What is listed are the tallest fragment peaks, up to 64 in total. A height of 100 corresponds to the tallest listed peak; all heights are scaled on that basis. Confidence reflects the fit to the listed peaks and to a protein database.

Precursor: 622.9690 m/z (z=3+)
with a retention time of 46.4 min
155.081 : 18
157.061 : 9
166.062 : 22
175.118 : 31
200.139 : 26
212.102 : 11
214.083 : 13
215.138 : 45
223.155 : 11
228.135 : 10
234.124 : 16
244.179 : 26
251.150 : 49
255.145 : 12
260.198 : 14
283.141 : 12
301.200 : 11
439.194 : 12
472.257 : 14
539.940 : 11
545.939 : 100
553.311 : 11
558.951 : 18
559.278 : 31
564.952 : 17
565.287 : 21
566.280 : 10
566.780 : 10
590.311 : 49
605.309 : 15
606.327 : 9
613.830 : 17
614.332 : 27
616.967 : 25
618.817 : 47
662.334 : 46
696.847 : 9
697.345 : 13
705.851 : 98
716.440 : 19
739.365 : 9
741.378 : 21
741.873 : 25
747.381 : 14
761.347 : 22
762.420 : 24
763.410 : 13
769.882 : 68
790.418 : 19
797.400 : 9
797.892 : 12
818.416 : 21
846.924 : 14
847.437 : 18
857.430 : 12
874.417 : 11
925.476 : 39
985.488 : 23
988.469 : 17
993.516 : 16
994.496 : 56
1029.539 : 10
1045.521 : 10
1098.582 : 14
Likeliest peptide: SSGPGASSGPGGDHSELIVR
Posterior probability: 99%
Competing matches: none
Mods: none | Elemental formula: C76H123N25O30 | Explained intensity: 45% | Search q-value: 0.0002 | Observed mass: 1865.885 Da | Peptide ends: one end was not made by the enzyme | Order not fixed by the main ion series: P10-H14, S15-V19
Peak labels:
  157.061 b2-H2O
  175.118 y1
  212.102 int GPG
  214.083 b3-H2O
  283.141 int GPGA
  439.194 b6-H2O
  545.939 y17^3+
  564.952 y18^3+
  565.287 y18^3+ 13C
  590.311 y11^2+
  616.967 precursor-H2O^3+
  618.817 y12^2+
  662.334 y13^2+
  696.847 y14-H2O^2+
  697.345 y14-NH3^2+
  705.851 y14^2+
  716.440 y6
  741.378 y15^2+
  769.882 y16^2+
  818.416 y17^2+
  846.924 y18^2+

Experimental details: The sample derives from Cricetulus griseus. Experimental condition: strain: CHO-K1 (monoclonal antibody producing); material: cells; medium: SFM-II; treatment: 37 °C (no shift). Cleavage enzyme: trypsin. Data were collected with HCD fragmentation on Orbitrap Eclipse.